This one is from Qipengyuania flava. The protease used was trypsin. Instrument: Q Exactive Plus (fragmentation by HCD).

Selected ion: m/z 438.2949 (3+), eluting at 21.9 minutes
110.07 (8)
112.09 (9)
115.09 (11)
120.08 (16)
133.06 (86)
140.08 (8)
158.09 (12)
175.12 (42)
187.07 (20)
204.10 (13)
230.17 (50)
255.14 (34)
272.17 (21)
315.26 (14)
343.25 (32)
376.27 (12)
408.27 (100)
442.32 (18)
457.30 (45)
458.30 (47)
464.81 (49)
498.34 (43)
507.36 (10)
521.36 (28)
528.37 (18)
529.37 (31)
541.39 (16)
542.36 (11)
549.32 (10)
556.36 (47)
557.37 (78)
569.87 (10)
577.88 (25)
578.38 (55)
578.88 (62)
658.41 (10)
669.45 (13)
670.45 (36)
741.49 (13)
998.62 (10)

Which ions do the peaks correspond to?
immonium R-NH3 112.09; y1-NH3 158.09; y1 175.12; whole tag 230.17; y2-NH3 255.14; y2 272.17; a1 315.26; b1 343.25; b3^2 408.27; b4^2 464.81; y4 498.34; b5^2 521.36

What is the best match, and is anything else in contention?
[TMT6plex]-LK[TMT6plex]DLIPR (99%)

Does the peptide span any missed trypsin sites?
It contains 1, located after K2.

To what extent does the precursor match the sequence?
The calculated m/z equals 438.2954; accordingly, the error equals -1.2 ppm.

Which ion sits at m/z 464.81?
m/z 464.81 represents b4^2, namely the first 4 residues (LKDL), charge 2+.

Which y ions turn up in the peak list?
y1, y2 and y4.